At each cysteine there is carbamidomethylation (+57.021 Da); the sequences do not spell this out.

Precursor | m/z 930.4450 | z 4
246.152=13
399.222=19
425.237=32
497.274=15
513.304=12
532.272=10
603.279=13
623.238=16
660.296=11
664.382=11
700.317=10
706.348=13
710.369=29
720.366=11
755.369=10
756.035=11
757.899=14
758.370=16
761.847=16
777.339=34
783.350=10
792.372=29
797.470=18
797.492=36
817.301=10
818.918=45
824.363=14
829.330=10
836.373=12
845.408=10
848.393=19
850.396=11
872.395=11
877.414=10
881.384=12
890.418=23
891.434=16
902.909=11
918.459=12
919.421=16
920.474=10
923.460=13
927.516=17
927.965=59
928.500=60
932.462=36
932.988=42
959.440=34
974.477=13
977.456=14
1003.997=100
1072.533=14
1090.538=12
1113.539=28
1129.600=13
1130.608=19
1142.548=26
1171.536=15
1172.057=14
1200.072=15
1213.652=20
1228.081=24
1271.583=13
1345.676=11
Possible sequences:
  LESGFNELSISSGGGGGYGSGSGFGMISDVDPINTKPK: 0.90
PTMs: none | Theoretical neutral mass: 3717.7468 Da | Matched intensity: 32% | Bond coverage: 11 of 37 | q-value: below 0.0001 | Measured neutral mass: 3717.751 Da
Interpreted peaks: 1004.00 -> y20^2, 797.49 -> y7, 777.34 -> b7, 959.44 -> b9-18, 425.24 -> int(VDPI), 1142.55 -> y23^2, 1228.08 -> y26^2, 890.42 -> b8, 1213.65 -> y11, 977.46 -> b9, 1072.53 -> b10-18, 757.90 -> y14^2, 1271.58 -> y27^2, 923.46 -> y18-17^2, 1090.54 -> b10

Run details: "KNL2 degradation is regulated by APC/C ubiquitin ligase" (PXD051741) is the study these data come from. Taxonomy: Arabidopsis thaliana. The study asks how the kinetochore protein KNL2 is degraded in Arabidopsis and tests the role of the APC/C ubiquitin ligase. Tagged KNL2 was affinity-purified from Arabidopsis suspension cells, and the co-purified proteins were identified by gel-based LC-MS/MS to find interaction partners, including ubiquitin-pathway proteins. Cleaved with trypsin. The data come from maXis.